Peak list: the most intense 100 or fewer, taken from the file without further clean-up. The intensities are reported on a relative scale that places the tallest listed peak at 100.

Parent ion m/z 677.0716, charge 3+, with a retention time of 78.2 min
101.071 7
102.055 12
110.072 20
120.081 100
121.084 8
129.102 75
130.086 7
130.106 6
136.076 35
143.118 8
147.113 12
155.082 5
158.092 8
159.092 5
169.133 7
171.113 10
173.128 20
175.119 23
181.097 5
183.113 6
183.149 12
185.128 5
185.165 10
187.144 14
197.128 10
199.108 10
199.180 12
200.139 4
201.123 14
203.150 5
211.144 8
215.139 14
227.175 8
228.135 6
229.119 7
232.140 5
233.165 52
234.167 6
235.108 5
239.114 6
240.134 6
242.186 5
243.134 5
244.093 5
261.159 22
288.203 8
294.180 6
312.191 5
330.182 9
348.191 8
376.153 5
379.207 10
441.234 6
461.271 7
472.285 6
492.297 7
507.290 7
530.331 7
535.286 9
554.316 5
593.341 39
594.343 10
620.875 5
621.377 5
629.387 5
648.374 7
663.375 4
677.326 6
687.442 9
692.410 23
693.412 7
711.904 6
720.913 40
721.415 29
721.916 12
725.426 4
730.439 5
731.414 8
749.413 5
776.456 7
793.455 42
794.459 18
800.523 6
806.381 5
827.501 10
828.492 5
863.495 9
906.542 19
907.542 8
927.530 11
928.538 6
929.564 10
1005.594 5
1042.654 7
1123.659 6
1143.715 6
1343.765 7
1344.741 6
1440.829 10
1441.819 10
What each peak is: y1 +R 175.119; y2 +G 232.140; y3 +F 379.207; y4 +L 492.297; y5 +T 593.341; y6 +V 692.410; y7 +T 793.455; y8 +L 906.542; y9 +V 1005.594; y13 1343.765; y14 +P 1440.829; y14^2 720.913; b2 +LF 261.159; b3 +S 348.191; b4 +L 461.271; b9 927.530; b11 +PV 1123.659; y1-17 158.092; y13-18^2 663.375; y14-18^2 711.904; y15-17^2 776.456; b3-18 330.182; a2 233.165; int GP 155.082; int PV-28 169.133; int SL-28 173.128; int SL-18 183.113; int LT-28 187.144; int PV 197.128; int SL 201.123; int LT 215.139; int FS 235.108; int LK 242.186; int PPSGPV 535.286; imm F 120.081; imm F M+1 121.084; a2 M+1 234.167; y5 M+1 594.343; y6 M+1 693.412; y14^2 M+1 721.415; y14^2 M+2 721.916; y7 M+1 794.459; y8 M+1 907.542; b9 M+1 928.538
Ranking:
- LFSLKPPSGPVLTVTLFGR (prob. 90%)
Mods: none | Calculated monoisotopic mass: 2028.1772 Da | Bond coverage: 15 of 18 | Observed mass: 2028.193 Da | Order not fixed by the main ion series: L1-F2, P7-G9

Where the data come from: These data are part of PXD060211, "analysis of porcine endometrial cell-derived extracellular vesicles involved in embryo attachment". Sample species: Sus scrofa domesticus. The study asks how hormone treatment of primary porcine endometrial cells changes the protein cargo of their secreted extracellular vesicles and their effect on embryo attachment. Vesicles from untreated cells and from cells treated with diestrus-like estradiol plus progesterone were compared by proteomics, with three biological replicates per group. Recorded for this sample: strain: primary endometrial cells; material: extracellular vesicles from cell culture medium; medium: DMEM without fetal bovine serum. Protease: trypsin. The measurements were made on Q Exactive.